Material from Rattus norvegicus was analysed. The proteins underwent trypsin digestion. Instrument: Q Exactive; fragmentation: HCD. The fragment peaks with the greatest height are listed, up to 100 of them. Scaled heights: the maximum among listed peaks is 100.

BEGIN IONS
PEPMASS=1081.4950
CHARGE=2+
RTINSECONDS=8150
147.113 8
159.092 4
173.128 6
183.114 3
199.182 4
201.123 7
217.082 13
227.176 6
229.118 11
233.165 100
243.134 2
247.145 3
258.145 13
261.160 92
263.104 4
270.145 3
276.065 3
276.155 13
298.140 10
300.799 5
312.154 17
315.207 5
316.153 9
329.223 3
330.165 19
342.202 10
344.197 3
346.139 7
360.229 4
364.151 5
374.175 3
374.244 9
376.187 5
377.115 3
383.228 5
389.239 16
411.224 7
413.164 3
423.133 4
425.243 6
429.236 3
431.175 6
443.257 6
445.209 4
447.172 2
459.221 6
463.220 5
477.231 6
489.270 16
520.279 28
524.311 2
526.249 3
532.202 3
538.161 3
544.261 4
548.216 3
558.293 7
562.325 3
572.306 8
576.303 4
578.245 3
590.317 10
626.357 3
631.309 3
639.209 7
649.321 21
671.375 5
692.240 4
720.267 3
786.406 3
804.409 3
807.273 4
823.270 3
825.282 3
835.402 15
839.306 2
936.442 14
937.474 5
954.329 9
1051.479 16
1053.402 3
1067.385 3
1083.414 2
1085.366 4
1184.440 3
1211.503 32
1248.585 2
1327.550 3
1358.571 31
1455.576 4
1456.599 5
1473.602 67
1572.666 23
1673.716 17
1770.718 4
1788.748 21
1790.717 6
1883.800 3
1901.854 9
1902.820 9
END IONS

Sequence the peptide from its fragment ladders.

Converting the precursor at m/z 1081.4950 (2+) to neutral mass gives 2160.975 Da.

Beginning at water plus a proton (19.018), read the y ions from the C-terminus:
y1 147.113: +128.095 = K
y2 276.155: +129.042 = E
y3 389.239: +113.084 = L/I
y4 520.279: +131.040 = M
y5 649.321: +129.042 = E
y6 835.402: +186.081 = W
y7 936.442: +101.040 = T
y8 1051.479: +115.037 = D
y9 1211.503: +160.024 = C(+57.02)
y10 1358.571: +147.068 = F
y11 1473.602: +115.031 = D
y12 1572.666: +99.064 = V
y13 1673.716: +101.050 = T
y14 1788.748: +115.032 = D
Delta (MH+ - last y): 373.23 = a gap (residues unknown)

Start at 1.007 (a proton) and follow the b series from the N-terminus:
b2 261.160: +260.153 = a gap that could be F + L/I
b3 374.244: +113.084 = L/I
b4 489.270: +115.026 = D
b5 590.317: +101.047 = T
b7 804.409: +214.092 = a gap that could be D + V

That gives (260.153 Da)LDTVDFC(cam)DTWEMLEK; these steps do not settle the rest. Read L as L or I.

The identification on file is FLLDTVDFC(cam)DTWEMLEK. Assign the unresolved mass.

FL weighs 260.152, for the gap of 260.153.
Peptide mass: 2160.975 Da (calculated).

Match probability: 99%
Peak assignments: 147.11: y1; 276.16: y2; 389.24: y3; 520.28: y4; 649.32: y5; 835.40: y6; 936.44: y7; 1051.48: y8; 1211.50: y9; 1358.57: y10; 1473.60: y11; 1572.67: y12; 1673.72: y13; 1788.75: y14; 261.16: b2; 374.24: b3; 489.27: b4; 590.32: b5; 804.41: b7; 258.15: y2-18; 631.31: y5-18; 1455.58: y11-18; 1770.72: y14-18; 1883.80: y15-18; 572.31: b5-18; 671.38: b6-18; 786.41: b7-18; 233.17: a2; 562.33: a5; 173.13: TV-28 internal; 183.11: TV-18 internal; 199.18: LL-28 internal; 201.12: TV internal; 217.08: DT internal; 227.18: LL internal; 229.12: LD internal; 243.13: LE internal; 263.10: DF internal; 276.07: C(cam)D internal; 312.15: LDT-18 internal; 330.17: LDT internal; 342.20: LLD internal; 374.18: EML internal; 377.12: C(cam)DT internal; 423.13: DFC(cam) internal; 429.24: LDTV internal; 431.18: DTVD internal; 447.17: WEM internal; 463.22: TVDF internal; 532.20: DTWE internal; 538.16: DFC(cam)D internal; 548.22: TWEM internal; 159.09: imm W